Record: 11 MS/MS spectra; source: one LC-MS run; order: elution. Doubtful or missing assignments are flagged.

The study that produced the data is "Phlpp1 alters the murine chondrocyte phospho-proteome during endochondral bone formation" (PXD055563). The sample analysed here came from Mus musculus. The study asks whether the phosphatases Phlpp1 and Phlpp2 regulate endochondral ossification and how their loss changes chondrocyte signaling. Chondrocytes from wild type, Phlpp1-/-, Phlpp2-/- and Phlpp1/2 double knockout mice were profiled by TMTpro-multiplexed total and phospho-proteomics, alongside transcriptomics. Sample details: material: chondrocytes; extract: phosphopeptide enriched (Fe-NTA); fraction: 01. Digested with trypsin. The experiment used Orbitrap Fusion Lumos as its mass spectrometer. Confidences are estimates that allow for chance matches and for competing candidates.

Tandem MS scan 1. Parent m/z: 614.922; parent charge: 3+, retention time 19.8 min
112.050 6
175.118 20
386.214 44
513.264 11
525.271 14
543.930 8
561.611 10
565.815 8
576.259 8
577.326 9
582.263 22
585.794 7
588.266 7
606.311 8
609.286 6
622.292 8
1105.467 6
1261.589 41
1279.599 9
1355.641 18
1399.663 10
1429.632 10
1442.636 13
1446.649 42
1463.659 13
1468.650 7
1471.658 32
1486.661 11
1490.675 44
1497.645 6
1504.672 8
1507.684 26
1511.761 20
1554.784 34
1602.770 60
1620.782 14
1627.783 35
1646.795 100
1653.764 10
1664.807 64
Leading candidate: (tmtpro)-SQGC(cam)S(ph)RETS(ph)PNR
Assignment confidence: 50%
Alternative assignments: (tmtpro)-SQGC(cam)SRET(ph)S(ph)PNR, 20%; (tmtpro)-S(ph)QGC(cam)SRETS(ph)PNR, 15%
Same sequence; the site is what is uncertain.
Protein's organism: Mus musculus
Peak identities under the best match: y1 (175.12); y3 (386.21); b3 (577.33); precursor-H3PO4 3+ (582.26)

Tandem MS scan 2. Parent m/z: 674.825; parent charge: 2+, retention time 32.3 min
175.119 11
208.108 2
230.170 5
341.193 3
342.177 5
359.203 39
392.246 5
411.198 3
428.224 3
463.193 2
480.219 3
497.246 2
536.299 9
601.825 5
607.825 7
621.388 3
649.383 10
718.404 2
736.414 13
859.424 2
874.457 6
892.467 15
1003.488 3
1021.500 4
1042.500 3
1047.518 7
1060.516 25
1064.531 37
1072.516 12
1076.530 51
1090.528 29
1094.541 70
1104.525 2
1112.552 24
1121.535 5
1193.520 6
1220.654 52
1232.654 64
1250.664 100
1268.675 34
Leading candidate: (tmtpro)-SGSISSS(ph)PSR
Assignment confidence: 98%
Alternative assignments: none found
Elemental formula: C45[13C]7H91N14[15N]2O23P
Intensity explained: 18%
Protein's organism: Mus musculus
Peak identities: y1 (175.12); y3-H2O (341.19); y3-NH3 (342.18); y3 (359.20); b1 (392.25); y4-H3PO4 (428.22); b3 (536.30); a4 (621.39); b4 (649.38); b5-H2O (718.40); b5 (736.41); y9-H3PO4 (859.42); b7-H3PO4 (892.47)

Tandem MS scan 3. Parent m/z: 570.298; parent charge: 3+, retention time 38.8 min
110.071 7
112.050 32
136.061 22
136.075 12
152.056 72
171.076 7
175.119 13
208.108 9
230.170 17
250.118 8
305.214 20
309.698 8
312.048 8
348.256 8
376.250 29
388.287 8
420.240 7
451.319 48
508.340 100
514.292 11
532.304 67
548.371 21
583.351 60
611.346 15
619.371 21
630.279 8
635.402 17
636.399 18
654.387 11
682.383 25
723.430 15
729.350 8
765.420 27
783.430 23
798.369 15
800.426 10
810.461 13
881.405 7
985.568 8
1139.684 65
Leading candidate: (tmtpro)-ASS(ph)PATSSQGK(tmtpro)
Assignment confidence: 80%
Alternative assignments: (tmtpro)-AS(ph)SPATSSQGK(tmtpro), 20%
Same sequence; the site is what is uncertain.
Protein's organism: Mus musculus
Peak identities under the best match: whole tag (305.21); a1 (348.26); b1 (376.25); y1 (451.32); y2 (508.34); b3-H3PO4 (532.30); y3-NH3 (619.37); b3 (630.28); y3 (636.40); y4 (723.43); b5 (798.37); y5 (810.46); b6-H2O (881.41)

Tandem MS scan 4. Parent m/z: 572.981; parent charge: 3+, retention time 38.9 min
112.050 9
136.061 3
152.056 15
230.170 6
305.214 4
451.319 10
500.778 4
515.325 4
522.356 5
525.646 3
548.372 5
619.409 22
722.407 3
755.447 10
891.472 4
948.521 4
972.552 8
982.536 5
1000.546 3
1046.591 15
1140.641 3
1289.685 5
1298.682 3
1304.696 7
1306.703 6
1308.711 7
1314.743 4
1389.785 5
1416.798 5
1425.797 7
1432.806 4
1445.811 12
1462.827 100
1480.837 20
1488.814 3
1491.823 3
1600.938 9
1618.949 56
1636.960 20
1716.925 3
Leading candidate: (tmtpro)-ARPGSGST(ph)PAK(tmtpro)
Assignment confidence: 45%
Alternative assignments: (tmtpro)-ARPGSGS(ph)TPAK(tmtpro), 20%; (tmtpro)-ARPGS(ph)GSTPAK(tmtpro), 20%
Same sequence; the site is what is uncertain.
Protein's organism: Mus musculus
Peak identities under the best match: whole tag (305.21); y1 (451.32); b8-H3PO4 2+ (500.78); b2-NH3 (515.33); y2 (522.36); y3 (619.41); b5-H2O (755.45); b8-H3PO4 (1000.55); precursor (1716.93)

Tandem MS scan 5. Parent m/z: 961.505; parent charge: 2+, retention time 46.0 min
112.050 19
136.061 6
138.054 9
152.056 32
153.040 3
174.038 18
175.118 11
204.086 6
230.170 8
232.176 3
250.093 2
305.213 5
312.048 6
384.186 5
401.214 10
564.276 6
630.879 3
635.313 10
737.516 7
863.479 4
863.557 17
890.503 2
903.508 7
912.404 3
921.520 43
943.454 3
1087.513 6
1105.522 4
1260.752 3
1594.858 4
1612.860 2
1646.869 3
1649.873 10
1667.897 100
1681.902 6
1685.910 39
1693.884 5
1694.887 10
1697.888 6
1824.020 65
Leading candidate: (tmtpro)-K(tmtpro)GS(ph)PTQAYPER
Assignment confidence: 85%
Alternative assignments: (tmtpro)-K(tmtpro)GSPT(ph)QAYPER, 10%
Same sequence; the site is what is uncertain.
Elemental formula: C69[13C]14H135N18[15N]4O27P
Intensity explained: 17%
Protein's organism: Mus musculus
Peak identities under the best match: y1 (175.12); whole tag (305.21); y3-NH3 (384.19); y3 (401.21); y4 (564.28); b7-H3PO4 2+ (630.88); y5 (635.31); b1 (737.52); b3-H3PO4 (863.56); y8-H2O (943.45); y10-H3PO4 (1087.51); b7-H3PO4 (1260.75)

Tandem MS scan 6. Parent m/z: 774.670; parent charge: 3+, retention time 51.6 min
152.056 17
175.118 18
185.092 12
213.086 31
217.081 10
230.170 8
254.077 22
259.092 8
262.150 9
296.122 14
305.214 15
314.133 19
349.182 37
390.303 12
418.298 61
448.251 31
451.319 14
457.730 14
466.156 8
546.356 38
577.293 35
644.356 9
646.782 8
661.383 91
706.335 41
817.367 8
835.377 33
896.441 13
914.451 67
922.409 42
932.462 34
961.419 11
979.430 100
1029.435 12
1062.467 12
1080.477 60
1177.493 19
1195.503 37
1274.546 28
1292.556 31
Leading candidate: (tmtpro)-LQDSS(ph)DPDTGSEEEVSSR
Assignment confidence: 50%
Alternative assignments: (tmtpro)-LQDS(ph)SDPDTGSEEEVSSR, 45%
Same sequence; the site is what is uncertain.
Protein's organism: Mus musculus
Peak identities under the best match: y1 (175.12); int(DP-CO) (185.09); int(DP) (213.09); int(DT) (217.08); int(EE) (259.09); y2 (262.15); int(PDT-H2O) (296.12); whole tag (305.21); int(PDT) (314.13); y3 (349.18); a1 (390.30); b1 (418.30); y4 (448.25); b2 (546.36); y5 (577.29); b3-NH3 (644.36); y12 2+ (646.78); b3 (661.38); y6 (706.34); y7-H2O (817.37); y7 (835.38); y8 (922.41); b6-H3PO4 (932.46); y9-H2O (961.42); y9 (979.43); y10-H2O (1062.47); y10 (1080.48); y11-H2O (1177.49); y11 (1195.50); y12-H2O (1274.55); y12 (1292.56)

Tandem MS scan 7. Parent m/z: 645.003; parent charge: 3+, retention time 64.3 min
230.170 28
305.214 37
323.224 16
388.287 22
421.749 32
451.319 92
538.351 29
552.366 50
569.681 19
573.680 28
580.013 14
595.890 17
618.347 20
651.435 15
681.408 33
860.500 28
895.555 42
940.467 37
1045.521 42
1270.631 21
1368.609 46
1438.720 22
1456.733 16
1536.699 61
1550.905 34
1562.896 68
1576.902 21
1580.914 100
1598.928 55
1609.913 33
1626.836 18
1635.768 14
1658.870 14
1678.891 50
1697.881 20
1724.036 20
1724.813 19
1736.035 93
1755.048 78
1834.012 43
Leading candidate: (tmtpro)-RRSS(ph)S(ph)PFLSK(tmtpro)
Assignment confidence: 45%
Alternative assignments: (tmtpro)-RRS(ph)SS(ph)PFLSK(tmtpro), 40%
Same sequence; the site is what is uncertain.
Protein's organism: Mus musculus
Peak identities under the best match: whole tag (305.21); y1 (451.32); y2 (538.35); y3 (651.44); y5 (895.56); b5-H3PO4 (940.47); y6-NH3 (1045.52)

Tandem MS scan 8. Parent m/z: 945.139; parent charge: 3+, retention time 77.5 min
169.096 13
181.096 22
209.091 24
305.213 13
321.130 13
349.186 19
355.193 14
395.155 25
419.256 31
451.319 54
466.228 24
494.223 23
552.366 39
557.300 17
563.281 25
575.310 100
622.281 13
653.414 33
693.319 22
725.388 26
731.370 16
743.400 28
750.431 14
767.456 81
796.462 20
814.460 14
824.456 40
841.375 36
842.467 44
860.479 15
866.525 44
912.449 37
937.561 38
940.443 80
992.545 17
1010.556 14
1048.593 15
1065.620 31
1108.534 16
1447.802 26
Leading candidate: (tmtpro)-NSS(ph)PAVPAPT(ph)PEGVQAVNTTK(tmtpro)
Assignment confidence: 85%
Alternative assignments: (tmtpro)-NS(ph)SPAVPAPT(ph)PEGVQAVNTTK(tmtpro), 15%
Same sequence; the site is what is uncertain.
Elemental formula: C104[13C]14H197N27[15N]4O44P2
Intensity explained: 67%
Protein's organism: Mus musculus
Peak identities under the best match: int(PA) (169.10); whole tag (305.21); b1 (419.26); y1 (451.32); y2 (552.37); b3-H3PO4 (575.31); y3 (653.41); b5-H3PO4 (743.40); y4-NH3 (750.43); y4 (767.46); b5 (841.38); b6-H3PO4 (842.47); y5 (866.53); a6 (912.45); y6 (937.56); b6 (940.44); b8-H3PO4 (1010.56); y7-NH3 (1048.59); y7 (1065.62); b8 (1108.53); y11 (1447.80)

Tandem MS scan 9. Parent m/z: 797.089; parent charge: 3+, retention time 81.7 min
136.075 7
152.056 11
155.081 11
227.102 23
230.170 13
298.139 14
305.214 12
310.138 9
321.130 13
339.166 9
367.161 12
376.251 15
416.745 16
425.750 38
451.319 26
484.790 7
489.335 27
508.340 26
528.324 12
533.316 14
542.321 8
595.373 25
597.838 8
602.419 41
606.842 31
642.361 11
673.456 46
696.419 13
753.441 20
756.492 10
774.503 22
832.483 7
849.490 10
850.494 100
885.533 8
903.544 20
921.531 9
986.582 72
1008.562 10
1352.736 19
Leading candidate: (tmtpro)-ALLATET(ph)PEASAPGTSGK(tmtpro)
Assignment confidence: 99%
Alternative assignments: none found
Elemental formula: C88[13C]14H172N21[15N]4O37P
Intensity explained: 76%
Protein's organism: Mus musculus
Peak identities: int(PG) (155.08); int(PE) (227.10); int(PEA) (298.14); whole tag (305.21); b1 (376.25); y6-H2O 2+ (416.75); y6 2+ (425.75); y1 (451.32); b2 (489.34); y2 (508.34); y3 (595.37); b3 (602.42); b4 (673.46); y4 (696.42); y5 (753.44); b5-H2O (756.49); b5 (774.50); y6-H2O (832.48); y6 (850.49); b6-H2O (885.53); b6 (903.54); y7 (921.53); b7-H3PO4 (986.58); y8 (1008.56)

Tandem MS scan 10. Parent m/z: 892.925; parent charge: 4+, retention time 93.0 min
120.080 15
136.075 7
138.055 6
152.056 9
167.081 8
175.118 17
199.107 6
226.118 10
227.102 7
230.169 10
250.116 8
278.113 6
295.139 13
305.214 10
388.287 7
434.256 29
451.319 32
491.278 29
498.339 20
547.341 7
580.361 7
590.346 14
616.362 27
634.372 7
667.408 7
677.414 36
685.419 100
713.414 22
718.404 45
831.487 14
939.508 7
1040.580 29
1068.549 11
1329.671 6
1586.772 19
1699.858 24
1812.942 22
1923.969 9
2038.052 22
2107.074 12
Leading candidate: (tmtpro)-ELS(ph)PPEEPTS(ph)PQIIEQSSDAEGREPILR
Assignment confidence: 80%
Alternative assignments: (tmtpro)-ELSPPEEPT(ph)S(ph)PQIIEQSSDAEGREPILR, 15%
Same sequence; the site is what is uncertain.
Protein's organism: Mus musculus
Peak identities under the best match: y1 (175.12); int(PT) (199.11); int(PQ) (226.12); int(PE) (227.10); whole tag (305.21); b1 (434.26); y4 (498.34); b2 (547.34); b3-H3PO4 (616.36); b4-H3PO4 (713.41); b6-H3PO4 (939.51); y9 (1040.58); b7-H3PO4 (1068.55); y12 (1329.67); y14 (1586.77); y15 (1699.86); y16 (1812.94); y17-NH3 (1923.97); y18 (2038.05); y19-H3PO4 (2107.07)

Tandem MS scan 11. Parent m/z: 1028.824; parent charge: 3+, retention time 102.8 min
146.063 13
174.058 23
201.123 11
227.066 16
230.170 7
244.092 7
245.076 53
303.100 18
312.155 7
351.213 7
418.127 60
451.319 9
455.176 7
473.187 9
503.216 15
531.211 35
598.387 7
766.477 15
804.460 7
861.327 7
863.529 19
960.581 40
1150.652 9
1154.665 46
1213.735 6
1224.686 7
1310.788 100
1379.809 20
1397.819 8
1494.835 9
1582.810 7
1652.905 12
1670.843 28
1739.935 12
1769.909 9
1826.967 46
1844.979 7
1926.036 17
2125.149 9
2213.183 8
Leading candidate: (ac)-MEDIDQSSLVSSSADS(ph)PPRPPPAFK(tmtpro)
Assignment confidence: 80%
Alternative assignments: (ac)-MEDIDQSSLVSSS(ph)ADSPPRPPPAFK(tmtpro), 10%
Same sequence; the site is what is uncertain.
Protein's organism: Mus musculus
Peak identities under the best match: a1 (146.06); b1 (174.06); int(SL) (201.12); int(ED-H2O) (227.07); int(DQ) (244.09); int(ED) (245.08); b2 (303.10); int(PPR) (351.21); b3 (418.13); y1 (451.32); int(EDID) (473.19); a4 (503.22); b4 (531.21); y2 (598.39); y4 (766.48); b7 (861.33); y5 (863.53); y6 (960.58); y8 (1213.74); y9 (1310.79); y10-H3PO4 (1379.81); y11-H3PO4 (1494.84); y13-H3PO4 (1652.91); y14-H3PO4 (1739.94); y15-H3PO4 (1826.97); y16-H3PO4 (1926.04); y19-H3PO4 (2213.18)